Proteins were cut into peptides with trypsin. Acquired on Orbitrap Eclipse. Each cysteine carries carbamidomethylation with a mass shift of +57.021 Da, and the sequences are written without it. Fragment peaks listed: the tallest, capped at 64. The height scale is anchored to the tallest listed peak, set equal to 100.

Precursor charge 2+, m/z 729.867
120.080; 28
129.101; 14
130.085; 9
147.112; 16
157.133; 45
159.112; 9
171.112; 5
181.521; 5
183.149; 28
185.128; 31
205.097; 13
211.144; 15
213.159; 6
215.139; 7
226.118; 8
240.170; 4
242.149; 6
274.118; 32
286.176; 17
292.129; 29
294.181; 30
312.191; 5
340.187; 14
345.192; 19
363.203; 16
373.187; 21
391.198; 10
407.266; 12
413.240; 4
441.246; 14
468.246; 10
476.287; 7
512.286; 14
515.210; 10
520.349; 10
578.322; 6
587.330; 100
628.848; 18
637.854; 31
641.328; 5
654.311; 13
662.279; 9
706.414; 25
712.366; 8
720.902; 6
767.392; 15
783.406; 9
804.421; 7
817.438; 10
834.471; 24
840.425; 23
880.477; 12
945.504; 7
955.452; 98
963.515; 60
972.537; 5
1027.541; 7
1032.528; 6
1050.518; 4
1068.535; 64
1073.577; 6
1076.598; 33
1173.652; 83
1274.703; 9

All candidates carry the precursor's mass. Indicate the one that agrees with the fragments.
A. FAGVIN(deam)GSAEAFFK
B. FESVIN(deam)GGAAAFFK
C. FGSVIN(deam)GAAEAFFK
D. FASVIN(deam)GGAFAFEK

Answer C: FGSVIN(deam)GAAEAFFK. Totals of matched b and y ions: 6 for A, 4 for B, 13 for C and 3 for D.

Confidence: high, 99%
Peaks accounted for: 147.11 (y1) | 294.18 (y2) | 441.25 (y3) | 512.29 (y4) | 641.33 (y5) | 712.37 (y6) | 783.41 (y7) | 840.43 (y8) | 955.45 (y9) | 1068.54 (y10) | 205.10 (b2) | 292.13 (b3) | 391.20 (b4) | 129.10 (y1-18) | 130.09 (y1-17) | 1050.52 (y10-18) | 274.12 (b3-18) | 373.19 (b4-18) | 363.20 (a4) | 120.08 (F immonium)